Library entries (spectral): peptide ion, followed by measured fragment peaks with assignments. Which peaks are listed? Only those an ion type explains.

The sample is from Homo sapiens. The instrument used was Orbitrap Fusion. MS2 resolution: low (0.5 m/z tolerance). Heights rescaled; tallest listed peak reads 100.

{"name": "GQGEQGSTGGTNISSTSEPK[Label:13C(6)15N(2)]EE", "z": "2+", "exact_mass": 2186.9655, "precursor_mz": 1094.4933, "x": [510.2, 1001.3, 1688.6, 1002.4, 1443.5, 1228.6, 186.1, 914.1, 1631.6, 1689.5, 1545.5, 511.2, 1544.6, 483.2], "abundance": [100, 65, 24, 22, 20, 19, 17, 16, 16, 14, 14, 14, 14, 13], "label": ["y4", "y9", "y17", "y9 13C", "y14", "y11", "b2", "y8", "y16", "y17 13C", "y15 13C", "y4 13C", "y15", "b5-NH3"]}
Est. probability: 99%

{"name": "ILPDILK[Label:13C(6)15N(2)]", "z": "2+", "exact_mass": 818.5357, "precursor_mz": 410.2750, "x": [199.2, 593.3, 268.2, 155.1, 137.1, 381.2, 439.2, 496.3, 227.1, 297.1, 594.3, 706.5, 250.1, 707.5, 382.1, 497.3, 296.3, 440.2], "abundance": [100, 53, 36, 26, 26, 24, 16, 16, 14, 12, 12, 10, 6, 3, 3, 3, 2, 2], "label": ["a2", "y5", "y2", "y1", "y1-H2O", "y3", "b4", "y4", "b2", "y5(2+)", "y5 13C", "y6", "y2-H2O", "y6 13C", "y3 13C", "y4 13C", "a3", "b4 13C"]}
Est. probability: 99%

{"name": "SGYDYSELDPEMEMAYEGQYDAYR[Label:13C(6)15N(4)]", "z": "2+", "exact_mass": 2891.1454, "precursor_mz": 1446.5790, "x": [1863.6, 1862.6, 1174.4, 882.4, 1376.5, 419.2, 1011.4, 423.1, 1175.5, 1505.6, 586.2, 883.4, 1377.5, 185.1, 558.2, 784.3, 1506.5, 697.3, 405.1, 673.2, 534.3], "abundance": [100, 89, 62, 58, 48, 42, 42, 38, 36, 31, 30, 28, 24, 23, 21, 21, 21, 20, 20, 16, 16], "label": ["y15 13C", "y15", "y9", "y7", "y11", "y3", "y8", "b4", "y9 13C", "y12", "b5", "y7 13C", "y11 13C", "y1", "a5", "b7-H2O", "y12 13C", "y5", "b4-H2O", "b6", "y4"]}
Est. probability: 99%

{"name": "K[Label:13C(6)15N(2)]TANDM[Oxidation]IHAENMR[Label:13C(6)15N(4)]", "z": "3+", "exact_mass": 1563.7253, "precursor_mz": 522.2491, "x": [767.3, 630.3, 384.3, 768.3, 559.3, 631.3, 880.4, 430.2, 185.1, 714.8, 664.4, 514.4, 516.3, 881.4, 560.3, 572.0, 316.2, 628.6, 520.2, 298.2, 431.2, 538.3], "abundance": [100, 91, 59, 39, 34, 27, 25, 21, 20, 18, 16, 16, 13, 12, 11, 9, 9, 8, 7, 7, 7, 7], "label": ["y6", "y5", "y6(2+)", "y6 13C", "y4", "y5 13C", "y7", "y3", "y1", "y12(2+)", "y11(2+)", "y8(2+)", "parent-H2O(3+)", "y7 13C", "y4 13C", "y9(2+)", "y2", "y10(2+)", "b5-H2O", "y2-H2O", "y3 13C", "b5"]}
Est. probability: 99%

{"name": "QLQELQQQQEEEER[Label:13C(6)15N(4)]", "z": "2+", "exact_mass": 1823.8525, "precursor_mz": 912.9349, "x": [1213.5, 1085.4, 353.1, 903.7, 482.2, 1326.6, 957.4, 1214.4, 214.2, 1455.6, 242.1, 829.3, 1456.6, 1086.5, 701.3, 958.4, 1068.4, 1327.5, 481.3, 314.1, 1583.6, 572.2, 185.1, 1584.6, 370.1, 499.2, 1067.4, 443.2, 354.2, 940.3, 224.1, 939.4, 1566.6, 352.2, 595.3, 483.1, 722.4], "abundance": [100, 93, 85, 82, 72, 71, 62, 54, 52, 46, 41, 41, 40, 39, 38, 38, 38, 37, 35, 32, 31, 30, 30, 30, 29, 26, 25, 24, 23, 22, 22, 20, 18, 17, 17, 14, 14], "label": ["y9", "y8", "b3-NH3", "parent-H2O(2+)", "b4-NH3", "y10", "y7", "y9 13C", "a2", "y11", "b2", "y6", "y11 13C", "y8 13C", "y5", "y7 13C", "y8-NH3", "y10 13C", "b4-H2O", "y2", "y12", "y4", "y1", "y12 13C", "b3", "b4", "y8-H2O", "y3", "b3-NH3 13C", "y7-NH3", "b2-H2O", "y7-H2O", "y12-NH3", "b3-H2O", "b5-NH3", "b4-NH3 13C", "b6-H2O"]}
Est. probability: 99%